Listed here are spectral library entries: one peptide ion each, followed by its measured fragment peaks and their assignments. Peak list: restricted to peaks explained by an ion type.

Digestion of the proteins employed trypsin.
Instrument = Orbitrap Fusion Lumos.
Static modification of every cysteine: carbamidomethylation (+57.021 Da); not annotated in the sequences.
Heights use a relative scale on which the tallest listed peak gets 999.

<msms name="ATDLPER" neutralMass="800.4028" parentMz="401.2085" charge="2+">
<mz>102.055 145.097 155.081 158.092 173.092 175.119 189.088 199.071 199.107 217.081 227.103 270.108 288.119 304.161 383.200 384.185 514.297 629.323 730.373</mz>
<intensity>165 374 226 51 207 674 54 61 50 132 102 344 166 57 53 393 999 871 95</intensity>
<label>"imm. E" "a2" "b2-H2O" "y1-NH3" "b2" "y1" "int(TD-CO)" "int(TD-H2O)" "int(PE-CO)" "int(TD)" "int(PE)" "b3-H2O" "b3" "y2" "y3-H2O" "y3-NH3" "y4" "y5" "y6"</label>
</msms>
Posterior probability: 98%

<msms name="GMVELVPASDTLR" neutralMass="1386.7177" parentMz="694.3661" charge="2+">
<mz>161.074 175.119 189.069 215.139 229.118 243.135 288.137 288.200 342.202 371.155 389.186 389.250 417.179 502.270 512.254 530.265 662.346 741.388 742.372 759.398 858.466 971.552 1082.579 1100.594 1199.653</mz>
<intensity>44 35 69 15 68 14 73 13 59 16 17 73 75 44 17 74 21 18 35 999 229 131 14 109 12</intensity>
<label>"a2" "y1" "b2" "int(TL)" "int(VE)" "int(EL)" "b3" "y2" "int(VEL)" "int(PASD)" "a4" "y3" "b4" "a5" "b5-H2O" "b5" "y6" "y7-H2O" "y7-NH3" "y7" "y8" "y9" "y10-H2O" "y10" "y11"</label>
</msms>
Posterior probability: 99%

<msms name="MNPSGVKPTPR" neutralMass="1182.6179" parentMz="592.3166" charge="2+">
<mz>104.053 129.102 157.097 185.091 218.095 229.064 242.113 246.090 272.171 341.182 452.263 469.276 598.367 697.428 754.454 841.487 920.527 938.538 1035.563 1052.581 1183.624</mz>
<intensity>58 19 10 16 12 39 21 87 13 38 18 10 90 28 121 142 38 999 21 79 182</intensity>
<label>"imm. M" "int(GV-CO)" "int(GV)" "int(PS)" "a2" "b2-NH3" "int(PSG)" "b2" "y2" "int(PSGV)" "y4-H2O" "int(PSGVK)" "y5" "y6" "y7" "y8" "y9-H2O" "y9" "y10-NH3" "y10" "precursor"</label>
</msms>
Posterior probability: 99%

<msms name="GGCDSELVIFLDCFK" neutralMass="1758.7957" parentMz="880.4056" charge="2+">
<mz>115.050 120.080 133.043 147.112 185.164 213.160 233.164 247.085 261.159 275.080 276.063 294.180 330.166 363.098 376.187 389.151 390.106 454.211 477.140 536.215 569.239 588.166 606.186 682.322 701.255 719.270 829.389 942.475 1041.539 1154.626 1283.674 1370.695</mz>
<intensity>152 84 440 72 75 97 96 99 164 275 350 212 105 87 137 148 225 651 79 112 684 103 71 469 146 86 999 995 627 418 113 173</intensity>
<label>"b2" "imm. F" "imm. C(cam)" "y1" "int(LV-CO)" "int(LV)" "int(IF-CO)" "a3" "int(IF)" "b3" "int(CD)" "y2" "int(SEL)" "int(CDS)" "int(FLD)" "int(LDC)" "b4" "y3" "b5" "int(FLDC)" "y4" "b6-H2O" "b6" "y5" "b7-H2O" "b7" "y6" "y7" "y8" "y9" "y10" "y11"</label>
</msms>
Posterior probability: 99%

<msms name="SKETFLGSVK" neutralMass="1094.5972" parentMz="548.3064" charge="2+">
<mz>120.081 129.102 130.086 147.112 171.113 198.123 199.107 216.134 233.164 246.180 261.157 327.165 333.214 345.177 390.235 503.319 504.784 650.389 751.436 862.475 880.473</mz>
<intensity>32 999 58 141 47 108 35 299 97 37 59 62 42 104 161 139 55 100 399 178 898</intensity>
<label>"imm. F" "y1-H2O" "y1-NH3" "y1" "int(LG)" "b2-H2O" "b2-NH3" "b2" "int(FL-CO)" "y2" "int(FL)" "b3-H2O" "y3" "b3" "y4" "y5" "y9++" "y6" "y7" "y8-H2O" "y8"</label>
</msms>
Posterior probability: 99%